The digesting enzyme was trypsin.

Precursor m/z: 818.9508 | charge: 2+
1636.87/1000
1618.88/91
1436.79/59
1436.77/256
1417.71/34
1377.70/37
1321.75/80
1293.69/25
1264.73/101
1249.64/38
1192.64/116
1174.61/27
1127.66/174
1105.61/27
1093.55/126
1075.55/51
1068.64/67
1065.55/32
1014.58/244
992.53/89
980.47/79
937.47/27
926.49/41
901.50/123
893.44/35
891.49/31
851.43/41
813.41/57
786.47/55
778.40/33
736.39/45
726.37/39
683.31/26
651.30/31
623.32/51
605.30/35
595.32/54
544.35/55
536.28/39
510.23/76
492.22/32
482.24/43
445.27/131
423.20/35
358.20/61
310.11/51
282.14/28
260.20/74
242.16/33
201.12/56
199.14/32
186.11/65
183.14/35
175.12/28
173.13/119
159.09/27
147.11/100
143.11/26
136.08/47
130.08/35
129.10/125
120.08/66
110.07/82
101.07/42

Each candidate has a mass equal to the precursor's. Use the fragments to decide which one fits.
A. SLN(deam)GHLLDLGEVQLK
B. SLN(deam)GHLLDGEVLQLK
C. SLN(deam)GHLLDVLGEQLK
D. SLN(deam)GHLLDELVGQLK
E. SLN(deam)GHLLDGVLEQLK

Option D. Matched b and y ion counts: 16 for A, 16 for B, 16 for C, 20 for D and 16 for E.

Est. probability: 0.99
Annotated peaks: y13 at 1436.77, y9 at 1014.58, y10 at 1127.66, b10 at 1093.55, y8 at 901.50, a2 at 173.13, b11 at 1192.64, y11 at 1264.73, y1 at 147.11, imm H at 110.07, y12 at 1321.75, b9 at 980.47, b5 at 510.23, y2 at 260.20, b2 at 201.12, y5 at 544.35, y7 at 786.47, a6 at 595.32, b6 at 623.32, b10-H2O at 1075.55, int. N(deam)GH at 310.11, b7 at 736.39, a5 at 482.24, b8 at 851.43, b12 at 1249.64, b13 at 1377.70, b6-H2O at 605.30, int. LN(deam)GH at 423.20, b5-H2O at 492.22, b11-H2O at 1174.61